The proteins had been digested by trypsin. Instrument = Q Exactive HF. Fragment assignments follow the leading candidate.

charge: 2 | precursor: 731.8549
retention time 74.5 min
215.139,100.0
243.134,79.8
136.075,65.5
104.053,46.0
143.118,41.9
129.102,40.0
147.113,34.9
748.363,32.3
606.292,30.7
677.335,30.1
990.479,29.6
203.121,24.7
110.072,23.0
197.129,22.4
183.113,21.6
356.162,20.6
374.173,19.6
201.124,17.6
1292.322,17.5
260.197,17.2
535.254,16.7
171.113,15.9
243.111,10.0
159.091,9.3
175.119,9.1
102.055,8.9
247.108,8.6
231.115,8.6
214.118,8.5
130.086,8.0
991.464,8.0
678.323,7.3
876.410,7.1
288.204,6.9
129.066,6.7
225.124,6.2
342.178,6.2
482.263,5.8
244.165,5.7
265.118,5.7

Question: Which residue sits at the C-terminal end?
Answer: Residue: lysine (K).

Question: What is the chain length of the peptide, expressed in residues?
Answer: Its length is 13 residues.

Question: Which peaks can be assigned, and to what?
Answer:
mz,ion
147.113,y1
260.197,y2
535.254,y4
606.292,y5
677.335,y6
748.363,y7
243.134,b2
374.173,b3
129.102,y1-H2O
130.086,y1-NH3
225.124,b2-H2O
356.162,b3-H2O
102.055,a1
215.139,a2
203.121,internal MV-CO
214.118,internal VN
231.115,internal MV
243.111,internal NQ
342.178,internal VNQ
104.053,M immonium

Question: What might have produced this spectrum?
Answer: EIMVNQAAAC(cam)DLK
Confidence in the match: very strong, 99%
Could also be: n/a

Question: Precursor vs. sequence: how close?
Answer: Against the calculated m/z of 731.8551, the error is -0.2 ppm.

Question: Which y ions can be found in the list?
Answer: y1, y2, y4, y5, y6 and y7.

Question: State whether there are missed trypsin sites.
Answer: Zero.

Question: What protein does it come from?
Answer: Small ribosomal subunit protein eS1 (LOC100805519, C6TLV6), residues 170 to 182 (shared; other genes: 2).